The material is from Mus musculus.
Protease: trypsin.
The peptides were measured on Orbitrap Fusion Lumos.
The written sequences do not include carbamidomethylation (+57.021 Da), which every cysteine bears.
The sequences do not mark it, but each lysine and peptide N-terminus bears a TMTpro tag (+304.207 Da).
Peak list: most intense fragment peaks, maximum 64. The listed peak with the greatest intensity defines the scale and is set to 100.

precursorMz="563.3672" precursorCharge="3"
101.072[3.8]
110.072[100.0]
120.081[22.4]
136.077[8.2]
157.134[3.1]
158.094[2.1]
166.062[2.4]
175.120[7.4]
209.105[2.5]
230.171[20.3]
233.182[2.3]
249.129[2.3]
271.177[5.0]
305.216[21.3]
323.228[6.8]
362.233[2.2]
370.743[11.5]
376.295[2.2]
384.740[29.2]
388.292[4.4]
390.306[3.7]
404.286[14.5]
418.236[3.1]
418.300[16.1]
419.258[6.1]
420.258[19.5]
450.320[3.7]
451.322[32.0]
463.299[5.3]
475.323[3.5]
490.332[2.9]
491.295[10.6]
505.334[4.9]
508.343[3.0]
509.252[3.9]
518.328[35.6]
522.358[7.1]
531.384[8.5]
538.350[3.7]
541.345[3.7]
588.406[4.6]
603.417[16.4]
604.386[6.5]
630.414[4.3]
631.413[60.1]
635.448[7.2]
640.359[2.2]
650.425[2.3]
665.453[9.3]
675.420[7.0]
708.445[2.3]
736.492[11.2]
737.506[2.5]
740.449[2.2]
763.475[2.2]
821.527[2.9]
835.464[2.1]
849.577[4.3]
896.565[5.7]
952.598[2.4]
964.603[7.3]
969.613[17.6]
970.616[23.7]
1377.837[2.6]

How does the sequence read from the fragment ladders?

Precursor: m/z 563.3672; charge: 3+; neutral mass: 1687.080 Da.

y series (read from the C-terminus; start 19.018, water plus a proton):
y1 451.322: +432.304 = K(+304.21)
y3 665.453: +214.131 = a mass that would fit L/I + T
y4 736.492: +71.039 = A
y5 849.577: +113.085 = L/I
How far from the last y ion to MH+? 838.51 = an unassigned stretch

From the N-terminus, the b series, with one proton (1.007) as its origin:
b1 404.286: +403.279 = V with the terminal +304.21
b2 518.328: +114.042 = N
b3 631.413: +113.085 = L/I
b? 952.598: +321.185 = an unassigned stretch

Across the two ladders, b 631.413 to the complement of y 849.577: 208.10 = a mass that would fit A + H

So far the sequence reads VNL{208.10}LA{214.131}K, with masses in place of the unread parts. Leu and Ile weigh the same, so both are written L.

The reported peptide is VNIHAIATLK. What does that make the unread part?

Gap 208.10 -> HA (208.096)
Gap 214.131 -> TL (214.132)
The whole peptide comes to 1687.064 Da, against 1687.080 measured.

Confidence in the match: 99%
Annotation:
- 110.072: imm H
- 209.105: HA internal
- 305.216: tag ion
- 384.740: b4(2+)
- 404.286: b1
- 420.258: b5(2+)
- 451.322: y1
- 490.332: a2
- 518.328: b2
- 603.417: a3
- 631.413: b3
- 665.453: y3
- 736.492: y4
- 849.577: y5
- 952.598: b6